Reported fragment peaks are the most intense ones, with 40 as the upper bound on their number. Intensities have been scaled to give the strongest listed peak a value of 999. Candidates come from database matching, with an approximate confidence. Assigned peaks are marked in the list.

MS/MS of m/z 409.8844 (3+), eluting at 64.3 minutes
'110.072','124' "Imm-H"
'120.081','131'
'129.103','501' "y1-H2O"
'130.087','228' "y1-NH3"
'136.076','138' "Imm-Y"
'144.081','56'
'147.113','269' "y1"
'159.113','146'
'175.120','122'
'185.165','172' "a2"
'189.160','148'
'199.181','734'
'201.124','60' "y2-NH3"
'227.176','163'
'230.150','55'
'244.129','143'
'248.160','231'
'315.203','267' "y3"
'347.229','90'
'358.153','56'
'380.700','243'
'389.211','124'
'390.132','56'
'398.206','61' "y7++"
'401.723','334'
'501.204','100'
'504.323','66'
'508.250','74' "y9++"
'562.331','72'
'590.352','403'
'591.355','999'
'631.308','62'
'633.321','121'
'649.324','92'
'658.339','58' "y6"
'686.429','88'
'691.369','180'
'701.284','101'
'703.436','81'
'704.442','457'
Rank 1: IVYGHLDDPAK
Match confidence: confident
Mods: none | Chemical formula: C56H86N14O17 | Explained intensity: 26% | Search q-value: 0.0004 | From protein: Aconitate hydratase, mitochondrial (ACO2, Q8AYI3) | Species: Gallus gallus | Order not shown by the fragments: I1-V2, Y3-G4, L6-D8, P9-A10

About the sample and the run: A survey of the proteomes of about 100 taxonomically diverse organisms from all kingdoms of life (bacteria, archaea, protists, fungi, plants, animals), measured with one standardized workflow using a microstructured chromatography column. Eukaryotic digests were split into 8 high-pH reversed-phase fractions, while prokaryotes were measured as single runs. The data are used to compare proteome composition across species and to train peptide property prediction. Experimental condition: organism: Gallus gallus; fraction: high-pH fraction 7. Peptides were generated by digestion with trypsin. Data were collected with HCD fragmentation on Q Exactive.